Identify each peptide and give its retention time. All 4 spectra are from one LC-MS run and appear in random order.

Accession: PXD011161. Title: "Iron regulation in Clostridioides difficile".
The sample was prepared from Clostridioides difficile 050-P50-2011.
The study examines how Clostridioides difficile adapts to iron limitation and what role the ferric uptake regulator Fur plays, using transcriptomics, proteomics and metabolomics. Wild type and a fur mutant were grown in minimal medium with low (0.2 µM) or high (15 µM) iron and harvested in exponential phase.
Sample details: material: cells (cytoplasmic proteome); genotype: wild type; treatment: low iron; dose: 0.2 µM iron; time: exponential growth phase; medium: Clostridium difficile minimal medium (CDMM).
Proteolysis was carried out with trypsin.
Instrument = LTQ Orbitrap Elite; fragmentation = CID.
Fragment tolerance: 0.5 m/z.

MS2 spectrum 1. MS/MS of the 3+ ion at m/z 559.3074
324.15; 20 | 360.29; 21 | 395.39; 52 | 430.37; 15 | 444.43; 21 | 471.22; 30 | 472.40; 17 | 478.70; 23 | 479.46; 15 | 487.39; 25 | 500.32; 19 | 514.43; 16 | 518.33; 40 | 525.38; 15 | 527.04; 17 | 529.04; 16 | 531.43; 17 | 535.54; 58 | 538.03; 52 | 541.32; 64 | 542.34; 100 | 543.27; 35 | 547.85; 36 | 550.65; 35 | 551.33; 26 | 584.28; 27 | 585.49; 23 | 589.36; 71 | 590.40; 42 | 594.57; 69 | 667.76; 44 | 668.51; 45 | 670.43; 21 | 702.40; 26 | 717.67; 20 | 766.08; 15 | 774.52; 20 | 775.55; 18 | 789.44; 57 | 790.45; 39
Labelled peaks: 518.33 [y4], 589.36 [y5 +A], 702.40 [y6 +L], 789.44 [y7 +S], 395.39 [y7²⁺], 538.03 [y10²⁺ +DGI], 594.57 [y11²⁺ +I], 667.76 [y12²⁺ +F], 717.67 [y13²⁺ +V], 444.43 [b8²⁺], 500.32 [y4-H2O], 324.15 [b3-H2O], 584.28 [b5-H2O], 535.54 [b10-H2O²⁺]
Proposed sequence: ELVFIDGISLAEEIK
Conf.: confident
Next best: none
RT (min): 76.3

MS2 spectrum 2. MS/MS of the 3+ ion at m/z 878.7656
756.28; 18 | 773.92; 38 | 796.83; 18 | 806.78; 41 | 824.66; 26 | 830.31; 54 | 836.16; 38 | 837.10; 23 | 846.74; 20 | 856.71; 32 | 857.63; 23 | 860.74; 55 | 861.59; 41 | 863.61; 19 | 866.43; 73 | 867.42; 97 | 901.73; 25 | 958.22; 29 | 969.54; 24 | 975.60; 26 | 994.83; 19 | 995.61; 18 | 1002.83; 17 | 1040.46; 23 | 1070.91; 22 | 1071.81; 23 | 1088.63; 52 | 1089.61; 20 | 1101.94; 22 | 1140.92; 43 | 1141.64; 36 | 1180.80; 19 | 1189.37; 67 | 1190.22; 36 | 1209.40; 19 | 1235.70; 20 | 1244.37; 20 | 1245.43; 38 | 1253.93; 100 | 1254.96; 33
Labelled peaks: 969.54 [y8], 1040.46 [y9 +A], 1141.64 [y10 +T], 773.92 [y13²⁺ +FEE], 901.73 [y16²⁺ +AAI], 958.22 [y17²⁺ +I], 1189.37 [y21²⁺], 1253.93 [y22²⁺ +E], 836.16 [y22³⁺], 975.60 [b9], 1088.63 [b10 +I], 1235.70 [b11 +F], 1140.92 [b20²⁺], 1209.40 [b21²⁺ +H], 806.78 [b21³⁺], 1089.61 [b10+i]
Proposed sequence: KEGYNQIAAIFEETANNEKEHAK
Conf.: confident
Next best: none
RT (min): 75.4

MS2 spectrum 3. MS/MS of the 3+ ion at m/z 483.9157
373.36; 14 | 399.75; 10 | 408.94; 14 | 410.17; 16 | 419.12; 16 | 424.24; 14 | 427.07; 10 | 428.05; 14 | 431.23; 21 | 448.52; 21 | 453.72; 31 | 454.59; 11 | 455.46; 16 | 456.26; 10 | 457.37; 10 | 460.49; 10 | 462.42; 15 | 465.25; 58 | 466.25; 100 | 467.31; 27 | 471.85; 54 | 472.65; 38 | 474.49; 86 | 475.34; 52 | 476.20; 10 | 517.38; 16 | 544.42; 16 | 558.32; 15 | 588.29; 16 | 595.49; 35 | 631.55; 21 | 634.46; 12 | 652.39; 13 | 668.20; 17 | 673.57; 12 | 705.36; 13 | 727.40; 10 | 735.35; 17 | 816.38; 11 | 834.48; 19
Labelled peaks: 431.23 [y4], 544.42 [y5 +I], 631.55 [y6 +S], 373.36 [y7²⁺ +N], 816.38 [y8 +A], 408.94 [y8²⁺], 466.25 [y9²⁺ +D], 634.46 [b5], 705.36 [b6 +A], 410.17 [b7²⁺ +N], 453.72 [b8²⁺ +S], 652.39 [b12²⁺]
Proposed sequence: NKEFDANSINAVK
Conf.: confident
Next best: none
RT (min): 37.3

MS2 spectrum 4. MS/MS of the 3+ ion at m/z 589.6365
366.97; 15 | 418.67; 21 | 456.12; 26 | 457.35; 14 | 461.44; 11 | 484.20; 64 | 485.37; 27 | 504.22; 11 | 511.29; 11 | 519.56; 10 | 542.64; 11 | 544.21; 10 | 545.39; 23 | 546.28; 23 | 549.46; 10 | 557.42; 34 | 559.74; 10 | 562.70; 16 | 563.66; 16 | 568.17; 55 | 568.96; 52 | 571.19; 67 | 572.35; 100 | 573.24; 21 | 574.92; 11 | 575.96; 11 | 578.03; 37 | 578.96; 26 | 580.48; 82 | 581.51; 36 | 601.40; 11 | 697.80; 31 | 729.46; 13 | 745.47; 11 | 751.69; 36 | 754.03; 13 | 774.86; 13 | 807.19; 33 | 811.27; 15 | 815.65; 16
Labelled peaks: 601.40 [y6], 729.46 [y7 +Q], 559.74 [y10²⁺ +M(ox)NQ], 751.69 [y14²⁺], 815.65 [y15²⁺ +Q], 697.80 [b13²⁺], 754.03 [b14²⁺ +I], 811.27 [b15²⁺ +N], 574.92 [b10-H2O²⁺], 544.21 [y5 or y15³⁺]
Proposed sequence: HQKPSAM(ox)NQQGGIINK
Conf.: confident
Next best: none
RT (min): 25.8